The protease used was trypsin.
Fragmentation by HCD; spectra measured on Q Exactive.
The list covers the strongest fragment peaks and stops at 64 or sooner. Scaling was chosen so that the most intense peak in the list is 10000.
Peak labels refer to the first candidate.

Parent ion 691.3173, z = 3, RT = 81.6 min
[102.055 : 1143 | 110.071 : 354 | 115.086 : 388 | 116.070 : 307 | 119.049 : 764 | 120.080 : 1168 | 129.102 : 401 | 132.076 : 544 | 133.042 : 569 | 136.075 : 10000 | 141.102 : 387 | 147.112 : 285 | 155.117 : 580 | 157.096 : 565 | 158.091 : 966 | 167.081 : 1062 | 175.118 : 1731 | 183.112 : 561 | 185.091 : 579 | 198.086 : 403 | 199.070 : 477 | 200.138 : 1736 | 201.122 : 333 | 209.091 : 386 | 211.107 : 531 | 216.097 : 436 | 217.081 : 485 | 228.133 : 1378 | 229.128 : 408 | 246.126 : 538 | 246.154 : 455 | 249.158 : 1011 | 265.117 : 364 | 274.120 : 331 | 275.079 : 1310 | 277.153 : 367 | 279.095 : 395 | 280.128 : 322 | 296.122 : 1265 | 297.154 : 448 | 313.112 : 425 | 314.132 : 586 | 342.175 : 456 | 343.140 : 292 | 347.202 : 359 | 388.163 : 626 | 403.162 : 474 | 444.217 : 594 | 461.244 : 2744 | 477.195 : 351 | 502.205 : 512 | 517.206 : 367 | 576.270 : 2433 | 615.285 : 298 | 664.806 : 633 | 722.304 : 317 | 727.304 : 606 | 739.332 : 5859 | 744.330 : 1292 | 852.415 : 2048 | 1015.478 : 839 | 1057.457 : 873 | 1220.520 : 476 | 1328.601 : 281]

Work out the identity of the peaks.
y1 +R at 175.118; y2 +A at 246.154; y3 +T at 347.202; y4 +N at 461.244; y5 +D at 576.270; y6 +Y at 739.332; y7 +L at 852.415; y8 +Y at 1015.478; y11 +PSE at 1328.601; y11++ at 664.806; b2 +NL at 228.133; b3 +N at 342.175; b4 +C(cam) at 502.205; b5 +L at 615.285; b6 +E at 744.330; b9 +PSE at 1057.457; b10 +Y at 1220.520; y1-NH3 at 158.091; y2-NH3 at 229.128; y4-NH3 at 444.217; y5-NH3++ at 280.128; y6-NH3 at 722.304; b2-NH3 at 211.107; b6-NH3 at 727.304; a2 at 200.138; internal-PS-CO at 157.096; internal-PS-H2O at 167.081; internal-PS at 185.091; internal-NT-H2O at 198.086; internal-SE-H2O at 199.070; internal-NT at 216.097; internal-SE at 217.081; internal-C(cam)L-CO at 246.126; internal-YL-CO at 249.158; internal-C(cam)L at 274.120; internal-NC(cam) at 275.079; internal-YL at 277.153; internal-YD at 279.095; internal-EPS-H2O at 296.122; internal-EPS at 314.132; internal-LNC(cam) at 388.163; internal-C(cam)LE at 403.162; internal-PSEY at 477.195; internal-NC(cam)LE at 517.206; imm(E) at 102.055; imm(C(cam)) at 133.042; imm(Y) at 136.075

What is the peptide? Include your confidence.
NLNC(cam)LEPSEYLYDNTAR
Certainty: almost certain

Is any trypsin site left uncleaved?
No missed cleavages.